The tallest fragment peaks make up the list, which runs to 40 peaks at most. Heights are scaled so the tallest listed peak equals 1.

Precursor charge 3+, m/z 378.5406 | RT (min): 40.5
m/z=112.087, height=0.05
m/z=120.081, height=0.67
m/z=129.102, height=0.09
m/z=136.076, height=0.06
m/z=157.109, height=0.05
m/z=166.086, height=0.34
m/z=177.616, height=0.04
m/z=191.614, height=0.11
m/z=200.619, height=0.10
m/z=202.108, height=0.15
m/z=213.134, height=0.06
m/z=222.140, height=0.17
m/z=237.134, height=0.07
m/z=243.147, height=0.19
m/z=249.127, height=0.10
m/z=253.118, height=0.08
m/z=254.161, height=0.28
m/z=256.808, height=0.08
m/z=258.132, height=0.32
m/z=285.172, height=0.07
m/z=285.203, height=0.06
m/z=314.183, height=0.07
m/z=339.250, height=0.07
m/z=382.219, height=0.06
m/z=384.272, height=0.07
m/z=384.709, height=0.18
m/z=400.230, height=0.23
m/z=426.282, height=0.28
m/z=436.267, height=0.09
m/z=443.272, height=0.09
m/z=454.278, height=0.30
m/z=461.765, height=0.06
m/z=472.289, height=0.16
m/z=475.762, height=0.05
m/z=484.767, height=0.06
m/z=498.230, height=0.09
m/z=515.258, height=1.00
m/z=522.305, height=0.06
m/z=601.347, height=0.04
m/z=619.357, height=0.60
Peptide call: RKDDPRLSF [secure]
PTMs: none | Calculated mass: 1132.5989 Da | Precursor mass error: +0.9 ppm | Bond coverage: 7 of 8 | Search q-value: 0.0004 | Species: Homo sapiens | Order not fixed by the main ion series: R1-K2
Interpreted peaks: imm. R-NH3 at 112.087; imm. F at 120.081; y1 at 166.086; b3-H2O++ at 191.614; b3++ at 200.619; b4-H2O++ at 249.127; y2 at 253.118; int. PR at 254.161; b4++ at 258.132; b2 at 285.203; b3-H2O at 382.219; b6++ at 384.709; b3 at 400.230; int. PRLS at 454.278; b8-H2O++ at 475.762; b8++ at 484.767; b4-NH3 at 498.230; b4 at 515.258; y4 at 522.305; y5-H2O at 601.347; y5 at 619.357

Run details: The analysed material came from Homo sapiens. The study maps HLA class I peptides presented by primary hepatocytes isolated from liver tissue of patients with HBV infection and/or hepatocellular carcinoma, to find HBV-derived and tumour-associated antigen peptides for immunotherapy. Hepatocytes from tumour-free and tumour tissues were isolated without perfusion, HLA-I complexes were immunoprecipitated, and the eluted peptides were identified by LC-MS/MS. Conditions of this sample: extract: HLA-I bound peptides (immunoprecipitation). Peptides analyzed as is, no protease digest. The mass spectrometer used was Orbitrap Fusion Lumos, with HCD as the fragmentation method.